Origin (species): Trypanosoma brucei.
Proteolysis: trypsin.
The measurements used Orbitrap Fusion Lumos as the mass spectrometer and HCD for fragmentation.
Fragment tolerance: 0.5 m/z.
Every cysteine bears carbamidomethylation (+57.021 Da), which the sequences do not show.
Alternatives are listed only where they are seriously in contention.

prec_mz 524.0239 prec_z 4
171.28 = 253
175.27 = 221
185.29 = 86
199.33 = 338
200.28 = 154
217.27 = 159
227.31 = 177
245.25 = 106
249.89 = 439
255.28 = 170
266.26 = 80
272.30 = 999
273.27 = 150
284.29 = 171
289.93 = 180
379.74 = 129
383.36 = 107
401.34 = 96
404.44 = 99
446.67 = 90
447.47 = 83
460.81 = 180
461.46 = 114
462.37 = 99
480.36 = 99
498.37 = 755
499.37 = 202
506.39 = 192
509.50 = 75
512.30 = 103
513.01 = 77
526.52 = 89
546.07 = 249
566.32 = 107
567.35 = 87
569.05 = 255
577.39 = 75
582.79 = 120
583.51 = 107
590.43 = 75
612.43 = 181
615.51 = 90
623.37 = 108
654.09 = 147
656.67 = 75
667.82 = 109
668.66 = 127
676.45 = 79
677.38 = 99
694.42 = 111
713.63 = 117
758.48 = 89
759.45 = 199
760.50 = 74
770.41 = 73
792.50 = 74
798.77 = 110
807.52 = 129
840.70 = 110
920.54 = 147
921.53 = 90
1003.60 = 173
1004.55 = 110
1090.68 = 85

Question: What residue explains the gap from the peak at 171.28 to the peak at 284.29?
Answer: The observed gap, 113.01, agrees with the residue mass of leucine or isoleucine (L/I), 113.08.

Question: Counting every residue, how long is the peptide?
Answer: Number of residues: 17.

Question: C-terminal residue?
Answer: Arginine, i.e. R.

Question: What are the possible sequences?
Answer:
  AVIIQYHHQPFFNPEPR [secure, 99%]

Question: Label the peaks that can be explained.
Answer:
171.28: b2
175.27: y1
199.33: b4(2+)
249.89: y4(2+)
255.28: y2-NH3
266.26: b3-H2O
272.30: y2
284.29: b3
401.34: y3
480.36: y4-H2O
498.37: y4
499.37: y4 isotope
546.07: b9(2+)
566.32: y9(2+) or y13(3+)
612.43: y5
759.45: y6
760.50: y6 isotope
798.77: b13(2+)
807.52: b7-H2O
1003.60: y8
1004.55: y8 isotope
1090.68: b9

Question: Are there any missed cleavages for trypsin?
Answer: Missed sites: 0.

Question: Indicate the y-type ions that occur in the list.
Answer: y1, y2, y3, y4, y5, y6 and y8.